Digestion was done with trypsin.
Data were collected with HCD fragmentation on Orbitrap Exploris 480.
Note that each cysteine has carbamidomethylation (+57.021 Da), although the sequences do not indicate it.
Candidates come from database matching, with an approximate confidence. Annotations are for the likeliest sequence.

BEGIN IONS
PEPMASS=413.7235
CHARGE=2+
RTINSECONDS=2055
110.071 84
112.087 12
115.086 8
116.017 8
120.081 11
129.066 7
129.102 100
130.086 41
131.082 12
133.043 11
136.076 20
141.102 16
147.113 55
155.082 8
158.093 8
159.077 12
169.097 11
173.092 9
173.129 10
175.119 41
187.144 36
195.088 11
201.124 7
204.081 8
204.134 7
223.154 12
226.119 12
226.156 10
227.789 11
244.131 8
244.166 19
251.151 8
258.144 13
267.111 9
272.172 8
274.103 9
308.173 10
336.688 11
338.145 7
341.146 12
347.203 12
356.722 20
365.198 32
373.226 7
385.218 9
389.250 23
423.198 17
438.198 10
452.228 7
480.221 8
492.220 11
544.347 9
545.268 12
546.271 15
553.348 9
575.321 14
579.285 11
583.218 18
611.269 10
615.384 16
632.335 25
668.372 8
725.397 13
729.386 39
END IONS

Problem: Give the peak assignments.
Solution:
ion	m/z
y1	147.113
y5	553.348
y6	668.372
y7	725.397
b2	159.077
b3	274.103
y1-H2O	129.102
y1-NH3	130.086
a2	131.082
int. LGH	308.173
int. DLGH	423.198
Imm-H	110.071

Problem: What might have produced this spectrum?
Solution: TGDLGHVK
Confidence: firm, 99%
Other possibilities: none in contention

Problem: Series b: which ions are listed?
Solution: b2 and b3.

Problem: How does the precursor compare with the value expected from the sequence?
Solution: Referenced to the computed m/z of 413.7245, the error is -2.4 ppm.

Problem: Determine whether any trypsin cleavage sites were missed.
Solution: It has none.

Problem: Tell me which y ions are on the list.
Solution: y1, y5, y6 and y7.